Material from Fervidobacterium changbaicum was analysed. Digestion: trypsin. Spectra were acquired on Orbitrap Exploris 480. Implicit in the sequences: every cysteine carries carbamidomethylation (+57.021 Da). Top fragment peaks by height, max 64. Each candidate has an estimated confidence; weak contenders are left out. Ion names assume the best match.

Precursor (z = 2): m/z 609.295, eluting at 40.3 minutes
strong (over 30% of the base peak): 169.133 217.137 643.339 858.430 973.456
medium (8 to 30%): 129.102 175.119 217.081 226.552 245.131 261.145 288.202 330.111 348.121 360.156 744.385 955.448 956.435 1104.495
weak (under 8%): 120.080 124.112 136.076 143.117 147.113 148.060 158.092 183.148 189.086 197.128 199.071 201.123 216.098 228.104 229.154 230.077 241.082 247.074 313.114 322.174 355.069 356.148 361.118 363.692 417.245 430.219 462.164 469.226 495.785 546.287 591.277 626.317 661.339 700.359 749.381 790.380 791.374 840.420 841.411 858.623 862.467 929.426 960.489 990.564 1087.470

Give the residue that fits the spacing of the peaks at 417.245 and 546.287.
Observed 129.042, residue mass 129.043, matched to glutamate (E).

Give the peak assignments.
y1+ 175.119, y2+ 288.202, y3+ 417.245, y4+ 546.287, y5+ 643.339, y5++ 322.174, y6+ 744.385, y7+ 858.430, y8+ 973.456, y9+ 1104.495, b2+ 245.131, b3+ 360.156, y1-NH3+ 158.092, y5-NH3+ 626.317, y6-H2O++ 363.692, y7-H2O+ 840.420, y8-H2O+ 955.448, y8-NH3+ 956.435, y9-NH3+ 1087.470, a2+ 217.137, internal NT 216.098, internal DN 230.077, internal MD 247.074, internal MDN 361.118, internal MDNT 462.164, internal PEEI 469.226

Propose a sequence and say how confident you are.
LMDNTPEEIR (0.99)

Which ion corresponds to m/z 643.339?
The ion observed at m/z 643.339 is y5+. It represents the last 5 residues (PEEIR), charge 1+.

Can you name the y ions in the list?
y1, y2, y3, y4, y5, y6, y7, y8 and y9.

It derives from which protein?
Ornithine carbamoyltransferase (argF, A0ABX5QQI8), residues 13 to 22.